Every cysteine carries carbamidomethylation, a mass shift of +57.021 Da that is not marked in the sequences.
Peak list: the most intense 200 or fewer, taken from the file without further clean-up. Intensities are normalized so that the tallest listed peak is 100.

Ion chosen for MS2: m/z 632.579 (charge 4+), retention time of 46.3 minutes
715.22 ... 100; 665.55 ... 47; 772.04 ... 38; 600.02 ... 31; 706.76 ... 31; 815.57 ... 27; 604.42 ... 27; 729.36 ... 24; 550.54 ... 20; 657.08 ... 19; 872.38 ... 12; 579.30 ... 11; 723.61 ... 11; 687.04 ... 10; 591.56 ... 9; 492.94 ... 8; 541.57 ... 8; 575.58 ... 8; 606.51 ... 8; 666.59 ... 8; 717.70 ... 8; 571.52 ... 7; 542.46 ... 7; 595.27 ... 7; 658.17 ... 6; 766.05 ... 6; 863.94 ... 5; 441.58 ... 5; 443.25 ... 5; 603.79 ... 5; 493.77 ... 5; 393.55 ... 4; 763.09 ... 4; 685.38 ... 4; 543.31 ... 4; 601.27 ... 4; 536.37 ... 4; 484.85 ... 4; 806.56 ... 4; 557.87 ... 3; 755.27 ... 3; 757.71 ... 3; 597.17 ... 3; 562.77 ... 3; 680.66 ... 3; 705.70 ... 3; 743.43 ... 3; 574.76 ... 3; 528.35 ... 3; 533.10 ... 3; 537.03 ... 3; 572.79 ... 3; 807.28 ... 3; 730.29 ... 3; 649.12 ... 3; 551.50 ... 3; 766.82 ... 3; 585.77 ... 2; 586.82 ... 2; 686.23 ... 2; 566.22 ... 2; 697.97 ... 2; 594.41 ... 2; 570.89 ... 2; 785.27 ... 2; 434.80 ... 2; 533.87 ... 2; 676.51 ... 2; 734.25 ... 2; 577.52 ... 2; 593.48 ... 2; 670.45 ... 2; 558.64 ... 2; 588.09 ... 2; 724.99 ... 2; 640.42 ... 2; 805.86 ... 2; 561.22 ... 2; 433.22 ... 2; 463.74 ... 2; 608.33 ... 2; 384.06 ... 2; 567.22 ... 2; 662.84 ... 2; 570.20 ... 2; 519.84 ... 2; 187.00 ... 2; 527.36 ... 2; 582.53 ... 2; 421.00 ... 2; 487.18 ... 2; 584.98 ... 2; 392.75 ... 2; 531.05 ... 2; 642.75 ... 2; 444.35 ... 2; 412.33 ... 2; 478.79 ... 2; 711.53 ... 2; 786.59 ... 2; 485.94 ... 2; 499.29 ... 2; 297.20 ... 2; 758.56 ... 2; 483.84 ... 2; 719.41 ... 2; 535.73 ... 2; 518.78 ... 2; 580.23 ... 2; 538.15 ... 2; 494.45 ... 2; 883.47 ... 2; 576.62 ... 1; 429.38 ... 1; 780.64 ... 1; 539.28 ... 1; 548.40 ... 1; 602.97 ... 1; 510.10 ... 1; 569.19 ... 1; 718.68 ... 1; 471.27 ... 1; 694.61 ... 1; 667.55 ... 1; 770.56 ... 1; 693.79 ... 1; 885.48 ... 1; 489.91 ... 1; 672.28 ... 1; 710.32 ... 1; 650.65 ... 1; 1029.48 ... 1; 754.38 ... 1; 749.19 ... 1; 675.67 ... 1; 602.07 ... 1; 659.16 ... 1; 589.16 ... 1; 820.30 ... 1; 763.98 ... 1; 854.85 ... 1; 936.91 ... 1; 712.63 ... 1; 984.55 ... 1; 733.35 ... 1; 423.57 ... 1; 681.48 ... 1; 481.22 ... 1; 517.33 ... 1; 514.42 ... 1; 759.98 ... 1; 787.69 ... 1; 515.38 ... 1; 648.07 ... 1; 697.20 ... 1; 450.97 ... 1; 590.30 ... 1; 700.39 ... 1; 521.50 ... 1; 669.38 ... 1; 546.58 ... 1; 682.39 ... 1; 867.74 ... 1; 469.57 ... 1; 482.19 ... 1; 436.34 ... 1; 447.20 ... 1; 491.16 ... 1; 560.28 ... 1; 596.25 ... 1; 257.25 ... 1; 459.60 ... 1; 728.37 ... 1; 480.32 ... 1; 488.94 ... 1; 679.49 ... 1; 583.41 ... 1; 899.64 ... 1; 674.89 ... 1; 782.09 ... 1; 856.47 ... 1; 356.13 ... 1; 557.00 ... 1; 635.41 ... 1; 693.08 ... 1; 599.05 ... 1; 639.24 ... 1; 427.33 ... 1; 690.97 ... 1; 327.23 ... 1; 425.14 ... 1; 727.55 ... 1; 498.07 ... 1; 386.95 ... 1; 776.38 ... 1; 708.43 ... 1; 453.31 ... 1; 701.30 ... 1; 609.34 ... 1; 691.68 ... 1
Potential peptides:
#1 DVKKGEKNSIVTSYNRNFTGRN 0.98
Mods: none; Share of listed intensity explained: 30%; Residues the ladder does not order: D1-K3, K4-G5, E6-K7, N8-I10, T12-N17, F18-N22
Matched peaks: 528.35 b5, 550.54 b10²⁺, 594.41 y5, 600.02 b11²⁺, 665.55 y11²⁺, 715.22 y12²⁺, 729.36 y19³⁺, 872.38 y15²⁺

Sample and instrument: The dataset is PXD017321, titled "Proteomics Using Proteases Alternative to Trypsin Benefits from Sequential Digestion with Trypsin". The biological material was derived from Schizosaccharomyces pombe OY26. Recorded for this sample: strain: oy26; material: whole cell lysate; extract: in-gel digest with AspN. Proteins were digested with Asp-N. These are CID spectra acquired on LTQ Orbitrap Elite. Fragments were measured at unit resolution, so match them within 0.5 m/z.